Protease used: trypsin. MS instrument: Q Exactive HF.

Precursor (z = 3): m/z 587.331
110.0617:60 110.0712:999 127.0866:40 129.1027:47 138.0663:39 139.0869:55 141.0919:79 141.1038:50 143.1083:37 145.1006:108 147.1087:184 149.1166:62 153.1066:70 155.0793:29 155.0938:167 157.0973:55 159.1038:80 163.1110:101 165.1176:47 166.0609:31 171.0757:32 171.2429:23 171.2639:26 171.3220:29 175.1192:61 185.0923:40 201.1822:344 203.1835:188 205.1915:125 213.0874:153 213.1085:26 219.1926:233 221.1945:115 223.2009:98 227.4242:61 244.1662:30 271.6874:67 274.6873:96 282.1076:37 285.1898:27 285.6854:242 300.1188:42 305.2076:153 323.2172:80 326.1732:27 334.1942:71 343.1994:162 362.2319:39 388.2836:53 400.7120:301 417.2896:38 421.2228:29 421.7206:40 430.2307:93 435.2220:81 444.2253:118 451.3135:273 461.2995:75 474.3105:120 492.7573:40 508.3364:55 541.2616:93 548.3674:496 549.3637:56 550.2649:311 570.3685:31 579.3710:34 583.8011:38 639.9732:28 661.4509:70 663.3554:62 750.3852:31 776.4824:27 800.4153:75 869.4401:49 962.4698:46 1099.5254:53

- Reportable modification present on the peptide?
  Yes, the peptide bears an iTRAQ 8-plex tag on K2 and an iTRAQ 8-plex tag on K10.

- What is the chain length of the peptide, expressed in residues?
  Its length is 10 residues.

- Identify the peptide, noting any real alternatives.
  HK(itraq8)DDSPDLPK(itraq8)
P(correct): 99%

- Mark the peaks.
  immonium H (110.0712), internal-SP-CO (157.0973), internal-SP (185.0923), internal-PD (213.0874), y2(2+) (274.6873), internal-DSP-H2O (282.1076), b2(2+) (285.6854), internal-DSP (300.1188), b3-H2O(2+) (334.1942), b3(2+) (343.1994), b4(2+) (400.7120), b5-H2O(2+) (435.2220), b5(2+) (444.2253), y1 (451.3135), b6(2+) (492.7573), b7-H2O(2+) (541.2616), y2 (548.3674), b7(2+) (550.2649), b2 (570.3685), y3 (661.4509), internal-K(itraq8)DD (663.3554), internal-K(itraq8)DDS (750.3852), y4 (776.4824), b4 (800.4153), b5-H2O (869.4401), b7 (1099.5254)

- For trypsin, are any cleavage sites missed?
  Total missed: 1 (after K2).

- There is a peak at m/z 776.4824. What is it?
  m/z 776.4824 represents y4, namely the last 4 residues (DLPK), charge 1+.

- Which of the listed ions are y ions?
  y1, y2, y3 and y4.